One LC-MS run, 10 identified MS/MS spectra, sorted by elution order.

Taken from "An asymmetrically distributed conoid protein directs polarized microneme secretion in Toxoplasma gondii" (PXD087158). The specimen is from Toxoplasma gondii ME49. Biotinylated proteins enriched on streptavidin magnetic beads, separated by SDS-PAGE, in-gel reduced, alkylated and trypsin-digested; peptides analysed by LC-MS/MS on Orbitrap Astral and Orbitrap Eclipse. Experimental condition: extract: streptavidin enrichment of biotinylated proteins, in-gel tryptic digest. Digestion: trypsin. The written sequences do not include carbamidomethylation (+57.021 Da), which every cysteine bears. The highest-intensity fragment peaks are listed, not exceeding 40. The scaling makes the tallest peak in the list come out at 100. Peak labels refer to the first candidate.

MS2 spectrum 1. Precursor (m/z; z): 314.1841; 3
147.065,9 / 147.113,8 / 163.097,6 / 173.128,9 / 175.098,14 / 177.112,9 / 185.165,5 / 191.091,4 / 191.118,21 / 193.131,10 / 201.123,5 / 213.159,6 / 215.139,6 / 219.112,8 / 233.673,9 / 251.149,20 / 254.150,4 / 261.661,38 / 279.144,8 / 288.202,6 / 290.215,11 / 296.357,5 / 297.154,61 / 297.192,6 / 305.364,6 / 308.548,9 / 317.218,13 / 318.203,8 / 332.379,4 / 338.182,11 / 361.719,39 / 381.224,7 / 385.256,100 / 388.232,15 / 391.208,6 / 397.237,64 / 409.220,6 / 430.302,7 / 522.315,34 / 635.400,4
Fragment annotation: 385.256 is y3 | 397.237 is y7++ | 361.719 is y6++ | 261.661 is y4++ | 522.315 is y4 | 191.118 is a2 | 251.149 is internal LH | 388.232 is y7-H2O++ | 338.182 is internal SLH | 193.131 is y3++ | 173.128 is internal SL-CO | 219.112 is b2 | 318.203 is y5++ | 288.202 is y2 | 409.220 is internal ASLH | 201.123 is internal SL | 635.400 is y5
Peptide: FASLHPLR, 0.99

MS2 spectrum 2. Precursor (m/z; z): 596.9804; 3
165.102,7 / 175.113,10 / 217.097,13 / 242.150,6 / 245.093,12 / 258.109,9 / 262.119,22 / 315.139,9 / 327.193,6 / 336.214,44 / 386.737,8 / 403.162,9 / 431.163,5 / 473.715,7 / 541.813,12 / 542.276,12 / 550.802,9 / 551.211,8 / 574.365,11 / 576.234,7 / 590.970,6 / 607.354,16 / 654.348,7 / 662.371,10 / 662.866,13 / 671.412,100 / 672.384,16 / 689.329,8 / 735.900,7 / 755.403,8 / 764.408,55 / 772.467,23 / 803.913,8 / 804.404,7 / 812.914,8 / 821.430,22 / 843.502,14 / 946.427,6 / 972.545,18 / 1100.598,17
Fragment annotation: 671.412 is y6 | 764.408 is y14++ | 336.214 is y6++ | 772.467 is y7 | 262.119 is b2 | 821.430 is y15++ | 972.545 is y9 | 1100.598 is y10 | 607.354 is y11++ | 843.502 is y8 | 662.866 is y12-NH3++ | 245.093 is b2-NH3 | 574.365 is y5 | 662.371 is y12-H2O++ | 550.802 is y10++ | 258.109 is internal EQ | 812.914 is y15-NH3++ | 689.329 is b6 | 755.403 is y14-H2O++ | 386.737 is y7++ | 576.234 is b5 | 735.900 is y13++ | 946.427 is b8 | 590.970 is p-H2O+++ | 242.150 is internal QI | 431.163 is b4-NH3
Peptide: FNGEQIQEATPGTLKR, 0.99

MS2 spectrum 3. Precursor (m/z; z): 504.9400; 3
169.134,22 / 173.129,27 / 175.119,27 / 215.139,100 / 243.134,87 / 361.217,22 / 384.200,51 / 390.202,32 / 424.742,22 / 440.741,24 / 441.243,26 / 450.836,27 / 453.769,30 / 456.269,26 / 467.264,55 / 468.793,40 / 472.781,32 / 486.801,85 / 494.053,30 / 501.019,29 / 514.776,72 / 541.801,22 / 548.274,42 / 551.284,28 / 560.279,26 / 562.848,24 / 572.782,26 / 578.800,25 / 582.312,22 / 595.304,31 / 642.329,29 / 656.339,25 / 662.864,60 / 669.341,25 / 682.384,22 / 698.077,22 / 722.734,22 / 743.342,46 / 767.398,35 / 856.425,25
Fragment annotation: 662.864 is y11++ | 743.342 is y6 | 175.119 is y1 | 856.425 is y7 | 541.801 is y9++
Peptide: STLELLLSEHSQR, 0.90

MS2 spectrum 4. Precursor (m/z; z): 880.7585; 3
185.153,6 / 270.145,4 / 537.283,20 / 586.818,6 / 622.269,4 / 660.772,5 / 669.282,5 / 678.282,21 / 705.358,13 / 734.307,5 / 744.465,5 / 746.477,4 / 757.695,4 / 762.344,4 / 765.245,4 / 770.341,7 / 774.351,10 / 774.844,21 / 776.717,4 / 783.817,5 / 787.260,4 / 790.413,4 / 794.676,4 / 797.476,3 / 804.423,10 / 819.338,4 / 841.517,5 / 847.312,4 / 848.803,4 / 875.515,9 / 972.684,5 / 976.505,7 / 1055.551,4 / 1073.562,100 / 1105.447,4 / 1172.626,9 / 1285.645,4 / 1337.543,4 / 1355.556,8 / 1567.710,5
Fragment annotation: 1073.562 is y11 | 537.283 is y11++ | 705.358 is y7 | 804.423 is y8 | 1172.626 is y12 | 1355.556 is b15 | 976.505 is y10 | 586.818 is y12++ | 1567.710 is b17 | 1337.543 is b15-H2O | 622.269 is b7 | 270.145 is internal PTA | 1055.551 is y11-H2O
Peptide: TSSSTSASSTSDANALVPTAVGSEAVSR, 0.90

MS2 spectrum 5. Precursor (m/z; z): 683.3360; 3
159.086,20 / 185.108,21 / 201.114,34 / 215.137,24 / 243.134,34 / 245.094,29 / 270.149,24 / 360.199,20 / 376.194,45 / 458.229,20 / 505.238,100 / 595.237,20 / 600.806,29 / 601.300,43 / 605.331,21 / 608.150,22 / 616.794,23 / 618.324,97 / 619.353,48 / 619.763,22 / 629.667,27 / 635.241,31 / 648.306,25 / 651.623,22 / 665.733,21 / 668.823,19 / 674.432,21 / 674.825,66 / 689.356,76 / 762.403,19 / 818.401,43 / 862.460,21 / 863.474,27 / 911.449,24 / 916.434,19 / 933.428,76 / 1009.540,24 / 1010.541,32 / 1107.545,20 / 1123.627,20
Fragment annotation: 505.238 is y4 | 618.324 is y5 | 933.428 is y8 | 689.356 is y6 | 376.194 is y3 | 601.300 is y5-NH3 | 818.401 is y7
Peptide: LSPATYTGGPGLDEALENSR, 0.90

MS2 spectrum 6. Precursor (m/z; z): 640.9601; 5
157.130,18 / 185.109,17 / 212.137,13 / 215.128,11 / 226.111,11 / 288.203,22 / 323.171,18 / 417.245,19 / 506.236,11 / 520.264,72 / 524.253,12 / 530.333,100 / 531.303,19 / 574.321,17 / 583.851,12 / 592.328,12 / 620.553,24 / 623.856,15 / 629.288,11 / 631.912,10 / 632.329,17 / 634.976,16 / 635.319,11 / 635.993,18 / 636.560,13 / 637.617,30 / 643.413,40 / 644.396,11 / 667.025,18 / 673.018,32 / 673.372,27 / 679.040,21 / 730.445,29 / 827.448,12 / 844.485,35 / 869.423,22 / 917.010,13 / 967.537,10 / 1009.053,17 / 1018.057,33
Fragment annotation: 530.333 is y4 | 643.413 is y5 | 844.485 is y7 | 1018.057 is b18++ | 730.445 is y6 | 288.203 is y2 | 679.040 is b18+++ | 417.245 is y3 | 323.171 is internal PPQ | 1009.053 is b18-H2O++ | 574.321 is b10++ | 623.856 is b11++ | 917.010 is b16++ | 967.537 is b17++
Peptide: IAQEHKVELVVSKEELTTPPQNSILELR, 0.90

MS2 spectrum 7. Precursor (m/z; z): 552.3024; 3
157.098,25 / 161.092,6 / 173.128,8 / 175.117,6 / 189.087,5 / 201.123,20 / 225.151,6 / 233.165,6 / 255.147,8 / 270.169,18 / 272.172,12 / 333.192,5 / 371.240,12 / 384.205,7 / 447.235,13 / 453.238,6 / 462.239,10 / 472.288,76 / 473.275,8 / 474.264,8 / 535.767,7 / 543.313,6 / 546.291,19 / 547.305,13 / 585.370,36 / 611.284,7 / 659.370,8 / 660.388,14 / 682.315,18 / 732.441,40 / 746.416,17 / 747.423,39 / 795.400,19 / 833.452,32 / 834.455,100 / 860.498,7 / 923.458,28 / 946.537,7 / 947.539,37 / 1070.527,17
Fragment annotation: 472.288 is y4 | 732.441 is y6 | 585.370 is y5 | 923.458 is b9 | 201.123 is internal TV | 795.400 is b8 | 682.315 is b7 | 1070.527 is b10 | 371.240 is y3 | 272.172 is y2 | 173.128 is internal TV-CO | 255.147 is y2-NH3 | 611.284 is b6 | 535.767 is b10++ | 860.498 is y7 | 161.092 is a2 | 175.117 is y1 | 189.087 is b2
Peptide: TSVDHAALQFLTVPR, 0.99
Probable second peptide in the scan: GVISSIVNWK [z=2] - 157.098 is b2 | 333.192 is y2 | 447.235 is y3 | 746.416 is y6 | 833.452 is y7 | 946.537 is y8

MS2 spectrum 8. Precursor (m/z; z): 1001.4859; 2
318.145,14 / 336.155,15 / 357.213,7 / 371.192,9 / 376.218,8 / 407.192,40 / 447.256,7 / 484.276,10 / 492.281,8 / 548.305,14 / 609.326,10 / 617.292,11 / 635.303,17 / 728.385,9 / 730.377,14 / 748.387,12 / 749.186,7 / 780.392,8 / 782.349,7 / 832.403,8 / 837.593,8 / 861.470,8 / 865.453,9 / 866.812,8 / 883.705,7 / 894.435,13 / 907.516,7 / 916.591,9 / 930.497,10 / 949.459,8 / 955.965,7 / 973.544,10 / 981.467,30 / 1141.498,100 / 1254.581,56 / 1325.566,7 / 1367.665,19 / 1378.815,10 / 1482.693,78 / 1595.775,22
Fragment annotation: 1141.498 is y10 | 1482.693 is y13 | 1254.581 is y11 | 407.192 is b4 | 981.467 is y9 | 1595.775 is y14 | 1367.665 is y12 | 635.303 is b6 | 336.155 is b3 | 730.377 is b7-H2O | 548.305 is y5 | 318.145 is b3-H2O | 894.435 is y8 | 748.387 is b7 | 617.292 is b6-H2O | 371.192 is internal AAID | 376.218 is y3 | 780.392 is y7 | 861.470 is b8 | 447.256 is y4 | 357.213 is internal TAAI
Peptide: YTAAIDLICSNTMTAQTK, 0.99

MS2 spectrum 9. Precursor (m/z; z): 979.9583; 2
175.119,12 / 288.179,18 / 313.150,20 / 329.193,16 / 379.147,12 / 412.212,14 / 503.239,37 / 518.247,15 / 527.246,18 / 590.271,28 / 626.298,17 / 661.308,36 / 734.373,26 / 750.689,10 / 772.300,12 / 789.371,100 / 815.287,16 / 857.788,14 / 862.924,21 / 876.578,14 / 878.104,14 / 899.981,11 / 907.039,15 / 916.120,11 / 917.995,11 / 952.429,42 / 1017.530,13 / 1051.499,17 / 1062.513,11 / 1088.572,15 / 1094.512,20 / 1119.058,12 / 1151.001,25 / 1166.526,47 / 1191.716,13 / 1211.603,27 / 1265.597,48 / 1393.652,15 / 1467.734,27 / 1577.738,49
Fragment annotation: 789.371 is y7 | 1577.738 is y14 | 1265.597 is y11 | 1166.526 is y10 | 952.429 is y8 | 503.239 is y4 | 661.308 is y6 | 590.271 is y5 | 313.150 is internal PSQ | 527.246 is internal PSQVD | 1051.499 is y9 | 1393.652 is y12 | 175.119 is y1
Peptide: FSFPSQVDVYQASPACR, 0.99

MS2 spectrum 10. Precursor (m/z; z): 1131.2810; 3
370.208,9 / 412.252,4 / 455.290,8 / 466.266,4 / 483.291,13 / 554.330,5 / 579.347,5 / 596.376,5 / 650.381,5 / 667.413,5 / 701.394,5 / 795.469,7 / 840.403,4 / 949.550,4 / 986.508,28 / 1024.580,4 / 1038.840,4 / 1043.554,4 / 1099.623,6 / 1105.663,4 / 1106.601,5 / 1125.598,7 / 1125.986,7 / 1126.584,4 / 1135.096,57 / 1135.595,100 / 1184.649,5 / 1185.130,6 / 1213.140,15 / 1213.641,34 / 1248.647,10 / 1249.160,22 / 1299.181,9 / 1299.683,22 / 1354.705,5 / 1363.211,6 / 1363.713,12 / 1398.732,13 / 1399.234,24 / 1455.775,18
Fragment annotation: 1135.595 is y22++ isotope | 1135.096 is y22++ | 1213.641 is y24++ isotope | 986.508 is y19++ | 1399.234 is y28++ isotope | 1249.160 is y25++ isotope | 1299.683 is y26++ isotope | 1213.140 is y24++ | 483.291 is b5 | 1398.732 is y28++ | 1363.713 is y27++ isotope | 1248.647 is y25++ | 1299.181 is y26++ | 370.208 is b4 | 1125.598 is p-NH3+++ | 795.469 is b8 | 1363.211 is y27++ | 701.394 is y7 | 579.347 is b6-NH3 | 650.381 is b7-NH3 | 1354.705 is y27-NH3++ | 596.376 is b6 | 667.413 is b7 | 466.266 is b5-NH3 | 1024.580 is b11 | 412.252 is internal ANIL | 949.550 is b10-H2O | 1126.584 is y22-NH3++
Peptide: IAANILAQTAGVPSIPWSGDSLKATLDSTGAIPR, 0.90